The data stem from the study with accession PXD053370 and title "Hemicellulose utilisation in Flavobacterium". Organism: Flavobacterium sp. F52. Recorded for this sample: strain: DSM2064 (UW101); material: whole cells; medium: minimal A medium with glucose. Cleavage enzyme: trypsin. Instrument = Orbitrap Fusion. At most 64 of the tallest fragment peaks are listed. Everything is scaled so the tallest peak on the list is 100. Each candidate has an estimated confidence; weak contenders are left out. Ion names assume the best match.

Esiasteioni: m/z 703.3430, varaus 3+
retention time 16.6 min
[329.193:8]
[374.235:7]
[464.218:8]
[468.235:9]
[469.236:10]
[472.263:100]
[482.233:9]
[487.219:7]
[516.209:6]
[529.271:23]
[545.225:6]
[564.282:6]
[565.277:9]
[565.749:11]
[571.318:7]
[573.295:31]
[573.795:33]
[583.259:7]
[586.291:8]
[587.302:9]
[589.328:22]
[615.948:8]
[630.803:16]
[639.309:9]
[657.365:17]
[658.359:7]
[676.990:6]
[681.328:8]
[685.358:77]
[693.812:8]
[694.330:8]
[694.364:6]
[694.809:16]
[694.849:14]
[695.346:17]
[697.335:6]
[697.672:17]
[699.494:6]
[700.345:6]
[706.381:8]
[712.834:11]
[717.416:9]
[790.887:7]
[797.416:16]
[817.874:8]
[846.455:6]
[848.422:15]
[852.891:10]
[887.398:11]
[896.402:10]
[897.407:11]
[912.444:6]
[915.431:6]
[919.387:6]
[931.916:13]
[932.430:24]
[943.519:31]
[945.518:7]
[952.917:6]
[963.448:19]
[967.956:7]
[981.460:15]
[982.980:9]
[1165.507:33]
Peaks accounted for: 589.328 y6 | 717.416 y7 +K | 846.455 y8 +E | 943.519 y9 +P | 472.263 y9^2 | 573.295 y11^2 +SD | 630.803 y12^2 +D | 529.271 b5 | 586.291 b6 +G | 685.358 b7 +V | 848.422 b8 +Y | 963.448 b9 +D | 482.233 b9^2 | 1165.507 b11 +SD | 583.259 b11^2 | 852.891 b16^2 | 896.402 b17^2 +S | 931.916 b18^2 +A | 981.460 b19^2 +V | 571.318 y6-H2O | 564.282 y11-H2O^2 | 887.398 b17-H2O^2 | 657.365 a7 | 697.335 parent-H2O^3 | 697.672 parent-NH3^3 | 469.236 int(PEKN) | 573.795 y11^2+i
Leading candidate: GTRVDGVYDSDPEKNASAVK
How sure: high, 99%
Mods: none | Molecular formula: C88H142N26O34 | Error: -5.2 ppm | Matched intensity: 63% | Cleavages seen: 13 of 19 | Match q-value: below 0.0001 | From protein: Uridylate kinase (pyrH, A0A444W0N3)